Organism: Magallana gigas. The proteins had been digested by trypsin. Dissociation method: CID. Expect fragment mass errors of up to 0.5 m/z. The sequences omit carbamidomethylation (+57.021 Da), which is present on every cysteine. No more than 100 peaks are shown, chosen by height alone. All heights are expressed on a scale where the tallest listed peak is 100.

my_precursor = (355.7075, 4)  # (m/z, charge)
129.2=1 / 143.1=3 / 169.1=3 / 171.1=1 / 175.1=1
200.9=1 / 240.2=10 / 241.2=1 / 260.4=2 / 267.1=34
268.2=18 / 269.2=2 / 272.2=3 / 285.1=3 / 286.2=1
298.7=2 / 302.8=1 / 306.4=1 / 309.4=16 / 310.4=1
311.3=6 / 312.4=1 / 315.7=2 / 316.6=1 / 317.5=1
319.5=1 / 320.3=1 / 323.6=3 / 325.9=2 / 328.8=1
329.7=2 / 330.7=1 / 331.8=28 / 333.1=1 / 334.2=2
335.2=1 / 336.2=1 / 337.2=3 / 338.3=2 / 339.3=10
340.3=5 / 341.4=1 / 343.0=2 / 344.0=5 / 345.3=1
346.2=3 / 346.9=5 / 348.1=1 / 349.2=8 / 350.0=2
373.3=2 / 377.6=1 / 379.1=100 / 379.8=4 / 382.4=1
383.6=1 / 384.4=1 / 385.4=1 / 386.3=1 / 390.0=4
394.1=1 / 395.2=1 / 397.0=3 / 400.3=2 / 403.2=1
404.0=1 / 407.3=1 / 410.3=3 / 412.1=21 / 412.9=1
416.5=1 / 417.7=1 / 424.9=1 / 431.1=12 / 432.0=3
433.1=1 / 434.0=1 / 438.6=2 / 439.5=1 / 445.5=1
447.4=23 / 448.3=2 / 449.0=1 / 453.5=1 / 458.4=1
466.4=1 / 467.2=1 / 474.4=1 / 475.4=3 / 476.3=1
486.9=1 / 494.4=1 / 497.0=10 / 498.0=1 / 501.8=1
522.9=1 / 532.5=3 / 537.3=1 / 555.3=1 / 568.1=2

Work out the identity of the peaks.
272.2  y2
390.0  y6++
447.4  y7++
497.0  y8++
331.8  y8+++
532.5  y9++
379.1  y10+++
412.1  y11+++
431.1  y12+++
169.1  b2-H2O
339.3  b4-H2O

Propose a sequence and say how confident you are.
EGVAAVDKLHKPR
How sure: confident, 99%